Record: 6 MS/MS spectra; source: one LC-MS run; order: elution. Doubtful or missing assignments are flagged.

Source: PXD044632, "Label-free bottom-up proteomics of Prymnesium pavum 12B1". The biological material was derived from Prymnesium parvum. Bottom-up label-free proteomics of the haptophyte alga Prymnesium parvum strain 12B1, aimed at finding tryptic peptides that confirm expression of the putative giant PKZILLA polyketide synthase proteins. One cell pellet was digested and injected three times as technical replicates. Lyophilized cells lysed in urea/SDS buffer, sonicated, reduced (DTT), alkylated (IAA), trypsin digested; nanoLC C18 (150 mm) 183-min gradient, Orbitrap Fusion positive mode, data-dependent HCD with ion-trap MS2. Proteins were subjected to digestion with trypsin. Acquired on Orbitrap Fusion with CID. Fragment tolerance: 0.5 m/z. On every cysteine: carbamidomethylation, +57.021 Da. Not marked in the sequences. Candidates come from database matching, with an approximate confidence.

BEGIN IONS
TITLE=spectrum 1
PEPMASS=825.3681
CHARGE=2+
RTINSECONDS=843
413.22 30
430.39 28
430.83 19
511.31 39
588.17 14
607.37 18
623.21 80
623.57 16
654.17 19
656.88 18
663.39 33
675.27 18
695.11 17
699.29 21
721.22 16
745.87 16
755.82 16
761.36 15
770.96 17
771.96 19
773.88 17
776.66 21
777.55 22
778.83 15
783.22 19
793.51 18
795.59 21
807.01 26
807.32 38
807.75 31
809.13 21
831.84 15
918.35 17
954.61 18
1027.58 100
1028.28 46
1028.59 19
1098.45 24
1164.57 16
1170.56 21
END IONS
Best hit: HGSQAAAPPPEDEEKS
Reliability: low
Fragment ions: y9 = 1027.58 | b7 = 623.21 | y10 = 1098.45 | y5 = 607.37

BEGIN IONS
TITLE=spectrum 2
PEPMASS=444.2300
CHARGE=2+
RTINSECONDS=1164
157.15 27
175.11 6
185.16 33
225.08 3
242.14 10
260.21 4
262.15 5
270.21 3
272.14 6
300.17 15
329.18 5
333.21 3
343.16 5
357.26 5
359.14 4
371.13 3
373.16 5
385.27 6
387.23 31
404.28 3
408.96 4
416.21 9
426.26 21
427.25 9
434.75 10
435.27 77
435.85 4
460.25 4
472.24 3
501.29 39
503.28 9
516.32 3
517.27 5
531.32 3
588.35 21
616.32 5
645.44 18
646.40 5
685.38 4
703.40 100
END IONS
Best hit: ALDSPAASR
Reliability: high
Fragment ions: y7 = 703.40 | p-H2O++ = 435.27 | y5 = 501.29 | b2 = 185.16 | b4 = 387.23 | a2 or y1-H2O = 157.15 | y6 = 588.35 | b3 = 300.17 | y5-H2O++ = 242.14 | a3 = 272.14 | y1 = 175.11 | y2 = 262.15 | y3 = 333.21 | y4 = 404.28

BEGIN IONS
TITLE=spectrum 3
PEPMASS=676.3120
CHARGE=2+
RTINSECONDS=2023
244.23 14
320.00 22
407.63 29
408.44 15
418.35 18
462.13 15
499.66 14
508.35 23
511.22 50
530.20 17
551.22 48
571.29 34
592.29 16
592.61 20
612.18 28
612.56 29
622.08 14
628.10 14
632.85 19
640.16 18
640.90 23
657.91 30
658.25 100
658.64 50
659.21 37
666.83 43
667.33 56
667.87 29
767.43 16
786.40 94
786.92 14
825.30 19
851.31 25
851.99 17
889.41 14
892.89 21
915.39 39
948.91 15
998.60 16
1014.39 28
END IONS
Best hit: SYSVEGASNNPAR
Reliability: high
Fragment ions: y6 = 658.25 | y8 = 786.40 | p-H2O++ = 667.33 | y11++ = 551.22 | y9 = 915.39 | y5 = 571.29 | y10 = 1014.39 | b3-H2O = 320.00 | y12++ = 632.85

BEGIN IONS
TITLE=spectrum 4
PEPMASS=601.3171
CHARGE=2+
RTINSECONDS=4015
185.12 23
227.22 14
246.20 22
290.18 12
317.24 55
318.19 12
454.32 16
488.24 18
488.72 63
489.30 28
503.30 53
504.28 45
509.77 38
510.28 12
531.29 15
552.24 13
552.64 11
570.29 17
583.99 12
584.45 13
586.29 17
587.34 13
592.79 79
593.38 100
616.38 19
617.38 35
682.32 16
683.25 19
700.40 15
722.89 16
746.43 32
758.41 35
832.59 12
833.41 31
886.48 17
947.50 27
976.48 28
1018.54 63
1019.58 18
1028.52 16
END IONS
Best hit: LAANSEIWAAR
Reliability: high
Fragment ions: y3 = 317.24 | y4 = 503.30 | b2 = 185.12 | y2 = 246.20 | y5 = 616.38 | b6 = 586.29 | b7-NH3 = 682.32 | y7 = 832.59

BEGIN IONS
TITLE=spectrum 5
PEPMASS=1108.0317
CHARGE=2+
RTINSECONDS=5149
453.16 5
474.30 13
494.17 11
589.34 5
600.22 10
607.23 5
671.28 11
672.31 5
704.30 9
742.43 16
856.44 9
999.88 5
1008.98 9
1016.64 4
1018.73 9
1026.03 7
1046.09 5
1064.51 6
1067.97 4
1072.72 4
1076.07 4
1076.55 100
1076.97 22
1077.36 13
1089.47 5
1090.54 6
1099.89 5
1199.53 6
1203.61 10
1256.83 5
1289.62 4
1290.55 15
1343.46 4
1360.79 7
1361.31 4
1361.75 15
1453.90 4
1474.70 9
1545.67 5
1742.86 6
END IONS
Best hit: (pyro)-QVLEM(ox)AALASNAANKDDAIDR
Reliability: fairly high
Fragment ions: b7 = 742.43 | y4 = 474.30 | b6 = 671.28 | b5 = 600.22 | y6 = 704.30 | y13 = 1360.79 | y5 = 589.34 | b6 isotope = 672.31 | b4 = 453.16 | y12 = 1289.62

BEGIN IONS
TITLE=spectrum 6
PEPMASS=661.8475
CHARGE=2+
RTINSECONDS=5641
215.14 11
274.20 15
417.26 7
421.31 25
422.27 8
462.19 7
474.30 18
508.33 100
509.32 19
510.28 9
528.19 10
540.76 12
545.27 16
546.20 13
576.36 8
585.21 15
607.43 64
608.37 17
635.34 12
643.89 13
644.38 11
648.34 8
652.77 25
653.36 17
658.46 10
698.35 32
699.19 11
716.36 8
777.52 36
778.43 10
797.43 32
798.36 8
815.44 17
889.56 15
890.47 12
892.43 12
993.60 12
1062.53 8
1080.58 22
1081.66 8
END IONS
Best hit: ELSTDGLVSFVR
Reliability: high
Fragment ions: y4 = 508.33 | y5 = 607.43 | y7 = 777.52 | b7-H2O = 698.35 | b8-H2O = 797.43 | y3 = 421.31 | p-H2O++ = 652.77 | y10 = 1080.58 | y4 isotope = 509.32 | b8 = 815.44 | y5 isotope = 608.37 | y2 = 274.20 | b6-H2O = 585.21 | y8 = 892.43 | y10++ = 540.76 | y9 = 993.60 | b7-H2O isotope = 699.19 | a2 = 215.14 | y7 isotope = 778.43 | b5-H2O = 528.19 | y3 isotope = 422.27 | b7 = 716.36 | y10 isotope = 1081.66 | b8-H2O isotope = 798.36 | y10-H2O = 1062.53